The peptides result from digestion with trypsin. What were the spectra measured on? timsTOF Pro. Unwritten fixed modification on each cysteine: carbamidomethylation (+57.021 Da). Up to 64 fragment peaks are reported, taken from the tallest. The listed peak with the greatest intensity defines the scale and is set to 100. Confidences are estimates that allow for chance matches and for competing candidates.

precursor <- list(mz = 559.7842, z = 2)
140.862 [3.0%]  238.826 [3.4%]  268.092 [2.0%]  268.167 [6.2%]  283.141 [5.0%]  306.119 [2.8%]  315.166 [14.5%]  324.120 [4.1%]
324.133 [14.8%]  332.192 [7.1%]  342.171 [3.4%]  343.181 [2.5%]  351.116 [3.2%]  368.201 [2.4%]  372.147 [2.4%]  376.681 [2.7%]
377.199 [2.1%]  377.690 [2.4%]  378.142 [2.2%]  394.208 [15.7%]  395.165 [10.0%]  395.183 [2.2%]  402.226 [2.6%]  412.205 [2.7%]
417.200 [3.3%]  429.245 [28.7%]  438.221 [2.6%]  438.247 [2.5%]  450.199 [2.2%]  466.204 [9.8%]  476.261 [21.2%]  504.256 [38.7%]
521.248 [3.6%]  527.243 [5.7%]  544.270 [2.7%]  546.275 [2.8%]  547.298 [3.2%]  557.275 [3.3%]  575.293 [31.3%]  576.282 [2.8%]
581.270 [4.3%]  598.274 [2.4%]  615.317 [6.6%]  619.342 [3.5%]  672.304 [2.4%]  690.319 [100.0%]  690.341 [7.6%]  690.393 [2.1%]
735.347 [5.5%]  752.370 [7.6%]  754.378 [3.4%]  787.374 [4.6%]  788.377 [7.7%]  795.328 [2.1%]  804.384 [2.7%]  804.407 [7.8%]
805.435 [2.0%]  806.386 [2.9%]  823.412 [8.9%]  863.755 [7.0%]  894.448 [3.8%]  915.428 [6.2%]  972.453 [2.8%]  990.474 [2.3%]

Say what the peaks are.
332.19 y3
429.25 y4
544.27 y5
615.32 y6
752.37 y7
376.68 y7++
823.41 y8
412.21 y8++
894.45 y9
504.26 b5
575.29 b6
690.32 b7
787.37 b8
915.43 b9
972.45 b10
315.17 y3-NH3
527.24 y5-NH3
598.27 y6-NH3
735.35 y7-NH3
806.39 y8-NH3
557.28 b6-H2O
672.30 b7-H2O
268.17 a3
476.26 a5
547.30 a6
283.14 int. PQG
324.13 int. HAD
395.17 int. AHAD

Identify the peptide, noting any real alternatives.
#1 [Gln->pyro-Glu]-QLAAHADPQGK	0.99

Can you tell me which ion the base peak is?
m/z 690.319, ion b7, the first 7 residues (QLAAHAD), charge 1+.

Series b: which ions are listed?
b5, b6, b7, b8, b9 and b10.